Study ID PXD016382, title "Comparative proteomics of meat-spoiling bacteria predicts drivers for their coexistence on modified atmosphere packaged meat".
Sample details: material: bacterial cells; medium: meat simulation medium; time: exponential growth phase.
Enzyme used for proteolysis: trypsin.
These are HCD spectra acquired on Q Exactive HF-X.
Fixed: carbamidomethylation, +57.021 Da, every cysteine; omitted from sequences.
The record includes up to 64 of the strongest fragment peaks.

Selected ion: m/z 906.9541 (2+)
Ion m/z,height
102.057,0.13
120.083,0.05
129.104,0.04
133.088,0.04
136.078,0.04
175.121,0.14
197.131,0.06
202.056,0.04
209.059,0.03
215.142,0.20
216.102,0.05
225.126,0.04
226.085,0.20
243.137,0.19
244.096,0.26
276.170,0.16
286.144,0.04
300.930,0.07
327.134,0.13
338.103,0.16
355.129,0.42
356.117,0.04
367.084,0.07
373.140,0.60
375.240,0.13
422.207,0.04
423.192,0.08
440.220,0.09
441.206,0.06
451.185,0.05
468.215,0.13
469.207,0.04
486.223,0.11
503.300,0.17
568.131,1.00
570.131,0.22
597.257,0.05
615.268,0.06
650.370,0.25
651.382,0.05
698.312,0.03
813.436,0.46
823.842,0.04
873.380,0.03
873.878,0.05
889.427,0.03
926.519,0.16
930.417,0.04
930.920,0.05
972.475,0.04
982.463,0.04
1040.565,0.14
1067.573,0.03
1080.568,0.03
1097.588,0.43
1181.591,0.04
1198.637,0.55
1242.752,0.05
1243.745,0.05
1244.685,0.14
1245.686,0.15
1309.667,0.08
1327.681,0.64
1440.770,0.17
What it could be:
- ENEIETGNIYFQVTR (prob. 99%)
Modified residues: none
Molecular formula: C79H121N21O28
Calculated monoisotopic mass: 1811.8690 Da
Precursor mass error: +13.6 ppm
Backbone bonds with an ion: 13 of 14
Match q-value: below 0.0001
Organism: Carnobacterium divergens
Observed mass: 1811.894 Da
Assignments:
- y1, 175.121
- y2, 276.170
- y3, 375.240
- y4, 503.300
- y5, 650.370
- y6, 813.436
- y7, 926.519
- y8, 1040.565
- y9, 1097.588
- y10, 1198.637
- y11, 1327.681
- y12, 1440.770
- b2, 244.096
- b3, 373.140
- b4, 486.223
- b5, 615.268
- y9-NH3, 1080.568
- y11-H2O, 1309.667
- b2-H2O, 226.085
- b3-H2O, 355.129
- b3-NH3, 356.117
- b4-H2O, 468.215
- b5-H2O, 597.257
- b6-H2O, 698.312
- b9-H2O, 982.463
- a1, 102.057
- a2, 216.102
- int. EI-CO, 215.142
- int. EI-H2O, 225.126
- int. EI, 243.137
- imm(F), 120.083
- imm(Y), 136.078